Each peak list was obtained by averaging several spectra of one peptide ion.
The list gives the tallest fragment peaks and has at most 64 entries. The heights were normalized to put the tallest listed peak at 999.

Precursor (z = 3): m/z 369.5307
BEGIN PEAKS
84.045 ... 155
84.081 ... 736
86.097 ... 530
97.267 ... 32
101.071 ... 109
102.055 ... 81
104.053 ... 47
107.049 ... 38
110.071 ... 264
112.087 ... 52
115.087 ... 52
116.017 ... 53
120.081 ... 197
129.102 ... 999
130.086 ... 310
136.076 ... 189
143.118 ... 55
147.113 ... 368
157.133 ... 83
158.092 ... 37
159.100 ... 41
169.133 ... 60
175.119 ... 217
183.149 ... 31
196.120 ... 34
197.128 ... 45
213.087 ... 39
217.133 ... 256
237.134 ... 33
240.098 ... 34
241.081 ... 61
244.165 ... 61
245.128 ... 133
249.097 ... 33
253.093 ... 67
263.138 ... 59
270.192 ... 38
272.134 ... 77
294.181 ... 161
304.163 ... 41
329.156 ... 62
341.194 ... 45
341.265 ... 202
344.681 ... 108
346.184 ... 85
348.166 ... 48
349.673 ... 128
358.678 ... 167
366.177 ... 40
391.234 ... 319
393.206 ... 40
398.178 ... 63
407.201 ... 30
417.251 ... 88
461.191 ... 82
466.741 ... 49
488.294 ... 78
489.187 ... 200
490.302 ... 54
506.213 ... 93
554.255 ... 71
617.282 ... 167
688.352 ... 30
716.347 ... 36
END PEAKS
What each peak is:
147.113: y1
294.181: y2
391.234: y3
196.120: y3²⁺
490.302: y4
272.134: b2
329.156: b3
489.187: b4
617.282: b5
716.347: b6
358.678: b6²⁺
407.201: b7²⁺
129.102: y1-H2O
130.086: y1-NH3
349.673: b6-H2O²⁺
461.191: a4
688.352: a6
84.081: immonium K-NH3
112.087: immonium R-NH3
120.081: immonium F
Top hit: RDGC[+57.0215]KVPFK (confidence 99%)
Molecular formula: C48H79N15O13S
Theoretical neutral mass: 1105.5702 Da
Bond coverage: 7 of 8
Stretches of unproven order: R1-D2

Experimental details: Species of origin: Escherichia coli. The fragments were produced by HCD.